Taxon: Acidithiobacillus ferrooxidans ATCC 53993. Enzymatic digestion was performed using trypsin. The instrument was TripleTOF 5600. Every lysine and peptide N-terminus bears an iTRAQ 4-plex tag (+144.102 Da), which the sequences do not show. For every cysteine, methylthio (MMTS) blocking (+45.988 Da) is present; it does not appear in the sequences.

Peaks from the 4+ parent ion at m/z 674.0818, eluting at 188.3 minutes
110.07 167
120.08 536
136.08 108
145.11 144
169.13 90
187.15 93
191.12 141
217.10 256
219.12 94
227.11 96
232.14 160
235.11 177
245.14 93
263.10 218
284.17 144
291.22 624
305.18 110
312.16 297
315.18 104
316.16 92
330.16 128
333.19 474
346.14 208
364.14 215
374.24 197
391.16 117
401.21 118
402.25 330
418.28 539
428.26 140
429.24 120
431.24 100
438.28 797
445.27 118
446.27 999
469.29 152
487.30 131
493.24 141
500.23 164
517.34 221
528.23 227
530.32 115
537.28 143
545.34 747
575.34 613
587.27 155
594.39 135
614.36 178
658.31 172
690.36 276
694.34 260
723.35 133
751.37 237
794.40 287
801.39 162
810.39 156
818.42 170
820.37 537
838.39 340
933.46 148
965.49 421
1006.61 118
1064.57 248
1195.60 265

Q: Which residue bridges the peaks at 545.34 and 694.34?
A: The interval measures 149.00 and matches cysteine (C) with methylthio (MMTS) blocking, residue mass 149.00.

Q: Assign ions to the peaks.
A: 291.22 is y1 +K, 438.28 is y2 +F, 575.34 is y3 +H, 690.36 is y4 +D, 818.42 is y5 +Q, 965.49 is y6 +F, 1064.57 is y7 +V, 1195.60 is y8 +M, 232.14 is b1 +S, 333.19 is b2 +T, 446.27 is b3 +L, 545.34 is b4 +V, 694.34 is b5 +C, 751.37 is b6 +G, 838.39 is b7 +S, 801.39 is y5-NH3, 401.21 is y5-NH3^2, 315.18 is b2-H2O, 428.26 is b3-H2O, 820.37 is b7-H2O, 933.46 is b8-H2O, 418.28 is a3, 810.39 is a7, 263.10 is int. FD, 391.16 is int. FQD, 145.11 is intact tag

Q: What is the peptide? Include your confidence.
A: STLVCGSLAFDTIMVFQDHFK (0.99)

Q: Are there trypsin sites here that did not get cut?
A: None present.

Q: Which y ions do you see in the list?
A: y1, y2, y3, y4, y5, y6, y7 and y8.

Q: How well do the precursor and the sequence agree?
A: Calc. m/z 674.0899, error -12.1 ppm.